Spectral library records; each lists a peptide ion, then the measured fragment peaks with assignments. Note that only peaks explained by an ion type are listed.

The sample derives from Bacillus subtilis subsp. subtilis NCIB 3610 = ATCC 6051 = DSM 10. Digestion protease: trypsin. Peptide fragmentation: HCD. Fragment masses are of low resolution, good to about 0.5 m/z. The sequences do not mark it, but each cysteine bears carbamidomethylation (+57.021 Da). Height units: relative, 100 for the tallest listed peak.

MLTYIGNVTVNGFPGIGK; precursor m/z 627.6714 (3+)
- (204.13 20) <y2>
- (217.21 60) <a2>
- (245.16 24) <b2>
- (299.12 9) <y3-H2O>
- (328.14 12) <b3-H2O>
- (346.16 13) <b3>
- (356.20 9) <y4-H2O>
- (374.18 10) <y4>
- (453.29 14) <y5-H2O>
- (454.32 6) <y5-H2O iso1>
- (471.25 100) <y5>
- (472.24 33) <y5 iso1>
- (491.15 14) <b4-H2O>
- (509.07 9) <b4>
- (600.23 15) <y6-H2O>
- (618.35 13) <y6>
- (619.37 6) <y6 iso1>
- (622.21 12) <b5>
- (675.27 25) <y7>
- (676.25 15) <y7 iso1>
- (776.29 8) <b7-NH3>
- (789.30 46) <y8>
- (790.37 28) <y8 iso1>
- (793.34 7) <b7>
- (888.40 16) <y9>
- (989.43 12) <y10>
- (990.32 7) <y10 iso1>
Confidence in the match: 0.99

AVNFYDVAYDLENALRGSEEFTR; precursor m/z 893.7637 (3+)
- (285.16 33) <b3>
- (404.22 8) <a4>
- (432.19 12) <b4>
- (761.22 18) <y13²⁺>
- (809.43 4) <b7>
- (819.14 14) <y14²⁺>
- (825.30 6) <y7>
- (900.61 32) <y15²⁺>
- (936.43 37) <y16²⁺>
- (985.30 20) <y17²⁺>
- (1043.30 75) <y18²⁺ or b9>
- (1124.85 100) <y19²⁺>
- (1198.38 41) <y20²⁺>
Confidence in the match: 0.99

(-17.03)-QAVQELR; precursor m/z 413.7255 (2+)
- (254.08 20) <a3>
- (264.20 25) <b3-H2O or y4-H2O²⁺>
- (271.16 9) <y2-NH3>
- (282.12 17) <b3>
- (288.21 64) <y2>
- (393.15 5) <b4-NH3>
- (399.24 9) <y3-H2O>
- (417.15 79) <y3>
- (418.20 9) <y3 iso1>
- (545.25 100) <y4>
- (546.32 18) <y4 iso1>
- (644.35 13) <y5>
Confidence in the match: 0.90